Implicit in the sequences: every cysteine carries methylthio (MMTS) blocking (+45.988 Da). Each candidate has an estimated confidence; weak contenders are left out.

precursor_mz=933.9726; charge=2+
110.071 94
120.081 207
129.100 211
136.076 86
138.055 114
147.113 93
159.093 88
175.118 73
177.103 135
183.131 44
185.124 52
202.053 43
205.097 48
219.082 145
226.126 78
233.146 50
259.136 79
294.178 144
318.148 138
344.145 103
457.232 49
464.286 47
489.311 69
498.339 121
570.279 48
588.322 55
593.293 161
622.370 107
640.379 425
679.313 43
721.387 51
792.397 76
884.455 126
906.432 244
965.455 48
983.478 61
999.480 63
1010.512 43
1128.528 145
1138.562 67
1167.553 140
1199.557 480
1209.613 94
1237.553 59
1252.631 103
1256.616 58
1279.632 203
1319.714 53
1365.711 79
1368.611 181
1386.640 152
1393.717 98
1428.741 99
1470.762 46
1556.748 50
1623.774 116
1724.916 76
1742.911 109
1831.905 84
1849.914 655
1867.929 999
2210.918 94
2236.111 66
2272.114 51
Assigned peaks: 147.113 y1 +K | 294.178 y2 +F | 593.293 y5 +PSD | 721.387 y6 +K | 884.455 y7 +Y | 999.480 y8 +D | 1556.748 b14-17 | 120.081 immonium F | 136.076 immonium Y | 159.093 immonium W
Peptide call: GNIPTWAKDYKPSDFK
Reliability: very likely, 90%
Modifications: none | Chemical formula: C87H127N21O25 | Calculated mass: 1865.9312 Da | Mass error: -0.3 ppm | Matched intensity: 13% | Cleavages seen: 6 of 15 | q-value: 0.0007 | Protein match: Serotransferrin-2 (tf2, A0AAD8DEM1) | Measured neutral mass: 1865.931 Da | Termini: one end was not made by the enzyme | Residues the ladder does not order: G1-K8, P12-D14

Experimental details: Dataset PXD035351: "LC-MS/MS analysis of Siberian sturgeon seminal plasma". Organism of origin: Acipenser baerii. Sample details: material: seminal plasma; treatment: LH-RH injection. Peptides were produced with trypsin as the protease. Acquired on Orbitrap Exploris 480.